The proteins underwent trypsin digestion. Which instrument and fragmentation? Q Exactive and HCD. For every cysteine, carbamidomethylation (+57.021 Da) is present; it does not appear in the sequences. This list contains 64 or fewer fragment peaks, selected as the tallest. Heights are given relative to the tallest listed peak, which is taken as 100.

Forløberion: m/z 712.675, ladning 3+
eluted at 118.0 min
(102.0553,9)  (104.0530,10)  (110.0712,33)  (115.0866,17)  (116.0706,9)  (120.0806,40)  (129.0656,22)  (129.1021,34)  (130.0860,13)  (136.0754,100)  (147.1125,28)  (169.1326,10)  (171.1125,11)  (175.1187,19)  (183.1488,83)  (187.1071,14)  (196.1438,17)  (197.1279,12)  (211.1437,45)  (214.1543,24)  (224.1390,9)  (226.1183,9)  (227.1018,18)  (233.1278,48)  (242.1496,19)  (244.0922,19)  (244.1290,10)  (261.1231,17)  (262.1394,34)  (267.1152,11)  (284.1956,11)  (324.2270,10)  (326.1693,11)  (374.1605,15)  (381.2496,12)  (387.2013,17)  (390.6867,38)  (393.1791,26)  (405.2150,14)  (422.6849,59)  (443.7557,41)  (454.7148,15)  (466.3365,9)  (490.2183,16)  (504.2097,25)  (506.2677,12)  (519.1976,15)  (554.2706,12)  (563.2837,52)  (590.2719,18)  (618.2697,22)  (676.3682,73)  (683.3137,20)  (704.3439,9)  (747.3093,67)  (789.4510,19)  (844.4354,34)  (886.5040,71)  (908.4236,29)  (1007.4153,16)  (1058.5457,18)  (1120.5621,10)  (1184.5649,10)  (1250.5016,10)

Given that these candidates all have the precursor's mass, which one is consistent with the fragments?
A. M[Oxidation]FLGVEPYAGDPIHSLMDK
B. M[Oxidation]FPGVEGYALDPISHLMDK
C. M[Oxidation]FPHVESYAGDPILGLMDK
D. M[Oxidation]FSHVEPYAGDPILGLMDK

Answer: D (M[Oxidation]FSHVEPYAGDPILGLMDK).

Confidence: high
Explained peaks: 102.0553 = imm E, 104.0530 = imm M, 110.0712 = imm H, 120.0806 = imm F, 129.0656 = int. AG, 129.1021 = y1-H2O, 130.0860 = y1-NH3, 136.0754 = imm Y, 147.1125 = y1, 171.1125 = int. LG, 183.1488 = int. PI-CO, 211.1437 = int. PI, 227.1018 = int. EP, 233.1278 = int. PY-CO, 244.0922 = int. AGD, 244.1290 = y2-H2O, 261.1231 = int. PY, 262.1394 = y2, 267.1152 = a2, 284.1956 = int. ILG, 324.2270 = int. PIL, 326.1693 = int. VEP, 374.1605 = b6++, 381.2496 = int. PILG, 393.1791 = y3, 422.6849 = b7++, 443.7557 = y8++, 504.2097 = b8++, 506.2677 = y4, 519.1976 = b4, 554.2706 = b5-CH4SO, 563.2837 = y5, 590.2719 = a5, 618.2697 = b5, 676.3682 = y6, 683.3137 = b6-CH4SO, 747.3093 = b6, 789.4510 = y7, 886.5040 = y8, 1007.4153 = b8, 1058.5457 = y10, 1250.5016 = b11